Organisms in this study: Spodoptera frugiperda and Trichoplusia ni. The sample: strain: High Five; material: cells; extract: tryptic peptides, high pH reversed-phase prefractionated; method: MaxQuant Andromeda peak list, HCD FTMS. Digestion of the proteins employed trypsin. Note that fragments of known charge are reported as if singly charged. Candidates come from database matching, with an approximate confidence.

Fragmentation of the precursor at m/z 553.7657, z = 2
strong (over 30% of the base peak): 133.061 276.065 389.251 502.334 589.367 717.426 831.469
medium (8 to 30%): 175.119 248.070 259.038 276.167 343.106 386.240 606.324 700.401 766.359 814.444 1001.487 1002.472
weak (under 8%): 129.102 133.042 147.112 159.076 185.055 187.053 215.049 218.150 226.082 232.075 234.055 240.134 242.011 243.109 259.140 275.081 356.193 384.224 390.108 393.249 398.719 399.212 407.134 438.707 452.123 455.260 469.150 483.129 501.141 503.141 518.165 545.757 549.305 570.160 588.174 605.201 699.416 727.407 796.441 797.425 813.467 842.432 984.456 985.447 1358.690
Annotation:
  175.119 y_1 +R
  276.167 y_2 +T
  389.251 y_3 +L
  502.334 y_4 +I
  589.367 y_5 +S
  717.426 y_6 +Q
  831.469 y_7 +N
  276.065 b_2 +DC(cam)
  390.108 b_3 +N
  518.165 b_4 +Q
  605.201 b_5 +S
  259.140 y_2-NH3
  699.416 y_6-H2O
  700.401 y_6-NH3
  814.444 y_7-NH3
  501.141 b_4-NH3
  588.174 b_5-NH3
  248.070 a_2
  243.109 internal-NQ
  275.081 internal-C(cam)N
  133.042 imm C(cam)
Suggested sequence: DC(cam)NQSILTR
How sure: almost certain, 99%
PTMs: carbamidomethylation on C2
Theoretical neutral mass: 1105.5186 Da
Error: -1.6 ppm
Matched intensity: 66%
Cleavages seen: 7 of 8
Stretches of unproven order: D1-C2